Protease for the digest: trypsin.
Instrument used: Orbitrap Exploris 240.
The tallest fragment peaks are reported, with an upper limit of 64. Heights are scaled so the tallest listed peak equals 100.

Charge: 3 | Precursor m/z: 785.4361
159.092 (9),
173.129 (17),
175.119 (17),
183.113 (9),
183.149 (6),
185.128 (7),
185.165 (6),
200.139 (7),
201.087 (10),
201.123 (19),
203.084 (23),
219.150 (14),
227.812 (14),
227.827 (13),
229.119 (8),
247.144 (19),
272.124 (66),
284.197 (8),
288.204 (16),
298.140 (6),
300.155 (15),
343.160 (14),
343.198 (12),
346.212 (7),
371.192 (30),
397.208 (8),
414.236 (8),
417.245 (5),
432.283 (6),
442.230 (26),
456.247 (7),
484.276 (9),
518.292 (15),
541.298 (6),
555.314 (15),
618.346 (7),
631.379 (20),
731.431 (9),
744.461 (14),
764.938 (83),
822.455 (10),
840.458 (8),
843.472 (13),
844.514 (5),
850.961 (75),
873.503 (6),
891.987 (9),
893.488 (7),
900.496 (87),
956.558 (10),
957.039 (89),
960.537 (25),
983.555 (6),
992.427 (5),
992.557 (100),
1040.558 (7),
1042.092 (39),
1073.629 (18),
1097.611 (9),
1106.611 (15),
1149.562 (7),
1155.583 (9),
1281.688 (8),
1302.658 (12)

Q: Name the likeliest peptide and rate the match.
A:
  AAEVAIVGDAREVLSEILTELR (high)

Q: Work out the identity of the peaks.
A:
LS-CO internal 173.13
y1 175.12
LS-H2O internal 183.11
AI internal 185.13
AE internal 201.09
LS internal 201.12
EV internal 229.12
b3 272.12
VAI internal 284.20
y2 288.20
AEV internal 300.16
VGDA internal 343.16
a4 343.20
b4 371.19
a5 414.24
y3 417.25
b5 442.23
y4 518.29
b6 555.31
y5 631.38
y6 744.46
y13²⁺ 764.94
y14²⁺ 822.46
y15²⁺ 850.96
y7 873.50
y16-NH3²⁺ 891.99
y16²⁺ 900.50
y17²⁺ 957.04
y8 960.54
y18-H2O²⁺ 983.56
y18²⁺ 992.56
y19²⁺ 1042.09
y9 1073.63
y20-H2O²⁺ 1097.61
y20²⁺ 1106.61
b13 1281.69

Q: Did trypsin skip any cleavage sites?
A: Cleavage was missed after R11, for a total of 1.

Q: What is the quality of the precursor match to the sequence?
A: The calculated m/z is 785.4357, so the error is +0.5 ppm.

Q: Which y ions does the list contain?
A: y1, y2, y3, y4, y5, y6, y7, y8, y9, y13, y14, y15, y16, y17, y18, y19 and y20.